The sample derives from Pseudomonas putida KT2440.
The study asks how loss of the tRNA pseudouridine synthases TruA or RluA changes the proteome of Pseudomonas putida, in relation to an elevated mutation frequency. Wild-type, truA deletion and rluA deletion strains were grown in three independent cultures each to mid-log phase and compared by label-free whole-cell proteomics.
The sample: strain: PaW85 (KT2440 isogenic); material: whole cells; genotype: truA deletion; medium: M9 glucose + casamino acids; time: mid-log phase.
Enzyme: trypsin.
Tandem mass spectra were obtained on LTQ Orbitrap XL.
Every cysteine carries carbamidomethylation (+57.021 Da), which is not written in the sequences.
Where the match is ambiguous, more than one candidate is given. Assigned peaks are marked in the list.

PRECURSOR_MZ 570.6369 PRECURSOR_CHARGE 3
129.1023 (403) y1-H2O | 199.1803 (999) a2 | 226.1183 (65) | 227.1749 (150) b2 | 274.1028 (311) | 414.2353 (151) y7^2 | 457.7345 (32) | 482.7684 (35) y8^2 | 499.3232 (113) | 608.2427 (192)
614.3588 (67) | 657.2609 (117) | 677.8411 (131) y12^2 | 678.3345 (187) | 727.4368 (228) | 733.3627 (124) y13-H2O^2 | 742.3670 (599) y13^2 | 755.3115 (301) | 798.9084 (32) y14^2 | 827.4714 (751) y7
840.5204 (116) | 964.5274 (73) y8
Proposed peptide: LIEGDAFHPAENIRK
ID confidence: 90%
Modified residues: none; Molecular formula: C76H120N22O23; Precursor error: -0.5 ppm; Intensity explained: 67%; Protein match: Gluconokinase (gnuK, Q88HE4); Residues: 33-47; Order not fixed by the main ion series: G4-F7, P9-K15